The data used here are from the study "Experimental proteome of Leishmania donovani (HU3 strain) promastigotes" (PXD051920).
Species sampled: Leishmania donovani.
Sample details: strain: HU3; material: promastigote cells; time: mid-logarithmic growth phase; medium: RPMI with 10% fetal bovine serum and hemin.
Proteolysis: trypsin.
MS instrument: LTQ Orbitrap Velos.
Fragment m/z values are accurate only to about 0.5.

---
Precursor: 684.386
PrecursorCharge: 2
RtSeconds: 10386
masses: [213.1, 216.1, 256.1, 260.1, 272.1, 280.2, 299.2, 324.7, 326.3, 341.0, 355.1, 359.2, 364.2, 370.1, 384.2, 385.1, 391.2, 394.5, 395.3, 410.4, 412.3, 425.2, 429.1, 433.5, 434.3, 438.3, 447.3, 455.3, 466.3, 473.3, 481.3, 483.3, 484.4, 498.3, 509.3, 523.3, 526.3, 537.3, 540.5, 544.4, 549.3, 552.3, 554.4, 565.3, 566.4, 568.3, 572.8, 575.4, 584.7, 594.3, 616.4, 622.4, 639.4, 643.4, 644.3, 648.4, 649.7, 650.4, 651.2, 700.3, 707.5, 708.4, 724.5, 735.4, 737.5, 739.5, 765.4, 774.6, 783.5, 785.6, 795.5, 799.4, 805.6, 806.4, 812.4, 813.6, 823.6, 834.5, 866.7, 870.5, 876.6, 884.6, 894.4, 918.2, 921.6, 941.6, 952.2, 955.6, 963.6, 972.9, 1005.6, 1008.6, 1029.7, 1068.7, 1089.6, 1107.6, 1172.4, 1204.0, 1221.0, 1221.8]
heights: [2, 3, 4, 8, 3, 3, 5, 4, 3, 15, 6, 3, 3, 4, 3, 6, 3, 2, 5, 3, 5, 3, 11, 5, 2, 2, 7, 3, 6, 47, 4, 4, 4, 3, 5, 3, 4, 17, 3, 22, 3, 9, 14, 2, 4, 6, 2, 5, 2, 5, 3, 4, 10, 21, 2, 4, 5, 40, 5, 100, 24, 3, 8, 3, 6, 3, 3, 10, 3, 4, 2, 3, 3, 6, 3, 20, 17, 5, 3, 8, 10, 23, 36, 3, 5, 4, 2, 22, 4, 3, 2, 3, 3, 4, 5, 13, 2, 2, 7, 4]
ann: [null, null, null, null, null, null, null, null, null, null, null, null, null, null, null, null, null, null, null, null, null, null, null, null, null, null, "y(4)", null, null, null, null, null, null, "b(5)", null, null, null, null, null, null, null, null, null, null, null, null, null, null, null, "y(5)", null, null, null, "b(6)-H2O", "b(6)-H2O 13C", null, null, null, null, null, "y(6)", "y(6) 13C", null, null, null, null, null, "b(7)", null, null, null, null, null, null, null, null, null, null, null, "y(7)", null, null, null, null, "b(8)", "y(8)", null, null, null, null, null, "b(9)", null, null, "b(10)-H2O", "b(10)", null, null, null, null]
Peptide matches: {"AELLAYLFSVNK": "90%"}
Explained intensity: 14% | Bonds covered: 7 of 11